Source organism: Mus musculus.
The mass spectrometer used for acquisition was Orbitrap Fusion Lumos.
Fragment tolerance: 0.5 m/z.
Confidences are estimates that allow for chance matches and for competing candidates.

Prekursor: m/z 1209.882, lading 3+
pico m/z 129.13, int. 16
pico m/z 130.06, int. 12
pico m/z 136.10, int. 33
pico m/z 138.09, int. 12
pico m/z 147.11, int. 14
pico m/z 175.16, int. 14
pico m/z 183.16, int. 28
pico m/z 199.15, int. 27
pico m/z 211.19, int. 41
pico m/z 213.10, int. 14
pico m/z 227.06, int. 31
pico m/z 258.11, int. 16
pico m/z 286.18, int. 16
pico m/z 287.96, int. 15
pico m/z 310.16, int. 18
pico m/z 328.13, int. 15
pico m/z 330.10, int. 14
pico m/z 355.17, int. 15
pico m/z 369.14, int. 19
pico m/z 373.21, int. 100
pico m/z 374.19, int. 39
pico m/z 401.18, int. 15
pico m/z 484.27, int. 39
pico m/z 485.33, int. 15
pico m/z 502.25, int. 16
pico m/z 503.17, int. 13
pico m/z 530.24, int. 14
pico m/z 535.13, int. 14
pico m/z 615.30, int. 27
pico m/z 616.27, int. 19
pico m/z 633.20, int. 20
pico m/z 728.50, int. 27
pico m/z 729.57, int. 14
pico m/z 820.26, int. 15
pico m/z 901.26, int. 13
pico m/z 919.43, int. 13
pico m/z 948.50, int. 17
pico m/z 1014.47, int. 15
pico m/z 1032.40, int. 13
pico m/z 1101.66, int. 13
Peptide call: none found
Measured neutral mass: 3626.624 Da